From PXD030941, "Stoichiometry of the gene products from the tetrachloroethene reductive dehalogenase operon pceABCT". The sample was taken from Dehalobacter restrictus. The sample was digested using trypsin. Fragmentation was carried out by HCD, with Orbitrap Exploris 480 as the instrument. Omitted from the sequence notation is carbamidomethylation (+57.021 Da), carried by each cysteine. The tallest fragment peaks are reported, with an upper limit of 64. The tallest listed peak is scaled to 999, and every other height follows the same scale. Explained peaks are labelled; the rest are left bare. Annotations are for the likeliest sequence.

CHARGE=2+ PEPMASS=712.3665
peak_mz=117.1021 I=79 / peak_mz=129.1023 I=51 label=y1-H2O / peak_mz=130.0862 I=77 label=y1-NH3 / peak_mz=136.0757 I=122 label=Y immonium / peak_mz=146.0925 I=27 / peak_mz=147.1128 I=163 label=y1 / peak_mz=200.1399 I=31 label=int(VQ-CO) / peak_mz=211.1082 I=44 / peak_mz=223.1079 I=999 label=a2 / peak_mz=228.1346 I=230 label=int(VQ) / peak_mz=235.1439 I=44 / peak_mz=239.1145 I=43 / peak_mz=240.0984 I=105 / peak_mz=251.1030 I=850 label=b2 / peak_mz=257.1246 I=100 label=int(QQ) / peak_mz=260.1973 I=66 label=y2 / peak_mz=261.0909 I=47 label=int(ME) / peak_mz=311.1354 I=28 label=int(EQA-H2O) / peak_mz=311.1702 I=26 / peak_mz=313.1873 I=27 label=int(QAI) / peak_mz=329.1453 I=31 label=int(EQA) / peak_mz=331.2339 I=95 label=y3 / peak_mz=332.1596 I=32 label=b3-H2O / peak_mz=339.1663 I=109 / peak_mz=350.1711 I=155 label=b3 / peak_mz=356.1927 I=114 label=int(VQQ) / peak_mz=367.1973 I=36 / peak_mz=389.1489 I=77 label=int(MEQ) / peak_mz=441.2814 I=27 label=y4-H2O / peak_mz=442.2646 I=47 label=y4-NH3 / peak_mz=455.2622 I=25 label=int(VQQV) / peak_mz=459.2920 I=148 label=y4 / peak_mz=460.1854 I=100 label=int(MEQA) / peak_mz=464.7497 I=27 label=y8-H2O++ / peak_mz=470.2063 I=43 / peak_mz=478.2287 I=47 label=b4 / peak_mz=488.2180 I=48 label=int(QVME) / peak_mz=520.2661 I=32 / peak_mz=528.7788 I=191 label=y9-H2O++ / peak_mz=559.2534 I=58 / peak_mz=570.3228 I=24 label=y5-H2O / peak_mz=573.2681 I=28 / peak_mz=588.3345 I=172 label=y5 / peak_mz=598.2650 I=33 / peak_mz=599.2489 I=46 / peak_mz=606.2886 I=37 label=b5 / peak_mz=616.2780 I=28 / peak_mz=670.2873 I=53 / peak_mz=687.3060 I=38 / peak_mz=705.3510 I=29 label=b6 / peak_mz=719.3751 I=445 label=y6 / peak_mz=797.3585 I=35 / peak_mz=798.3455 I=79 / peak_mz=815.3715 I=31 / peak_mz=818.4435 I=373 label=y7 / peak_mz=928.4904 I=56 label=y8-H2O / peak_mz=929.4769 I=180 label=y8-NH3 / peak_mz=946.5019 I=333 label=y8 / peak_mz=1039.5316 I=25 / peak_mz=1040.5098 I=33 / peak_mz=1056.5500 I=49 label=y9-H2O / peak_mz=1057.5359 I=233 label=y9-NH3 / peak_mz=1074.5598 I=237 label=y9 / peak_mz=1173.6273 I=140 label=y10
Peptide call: SYVQQVMEQAIK
Match confidence: firm
Modifications: none | Elemental formula: C62H102N16O20S | Calculated mass: 1422.7177 Da | Mass error: +0.5 ppm | Explained intensity: 85% | Bonds covered: 10 of 11 | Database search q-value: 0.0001